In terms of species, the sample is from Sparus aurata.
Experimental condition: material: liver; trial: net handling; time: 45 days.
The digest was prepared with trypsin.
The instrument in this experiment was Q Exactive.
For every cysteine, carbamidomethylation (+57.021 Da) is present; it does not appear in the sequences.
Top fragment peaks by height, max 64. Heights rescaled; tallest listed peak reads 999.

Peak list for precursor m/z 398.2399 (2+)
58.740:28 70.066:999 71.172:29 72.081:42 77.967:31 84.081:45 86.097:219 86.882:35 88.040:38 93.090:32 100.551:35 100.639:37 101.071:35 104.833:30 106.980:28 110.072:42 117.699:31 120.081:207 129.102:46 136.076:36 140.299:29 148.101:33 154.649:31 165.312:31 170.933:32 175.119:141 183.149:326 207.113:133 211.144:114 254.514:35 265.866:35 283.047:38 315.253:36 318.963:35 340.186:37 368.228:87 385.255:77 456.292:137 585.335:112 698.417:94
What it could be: {"PLEAPLR": "98%"}
Mods: none
Elemental formula: C36H62N10O10
Cleavages seen: 5 of 6
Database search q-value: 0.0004
Residues the ladder does not order: P5-L6
Peak assignments: [(175.119, "y1"), (385.255, "y3"), (456.292, "y4"), (585.335, "y5"), (698.417, "y6"), (211.144, "b2"), (340.186, "b3"), (368.228, "y3-NH3"), (183.149, "a2"), (70.066, "P immonium"), (86.097, "L/I immonium")]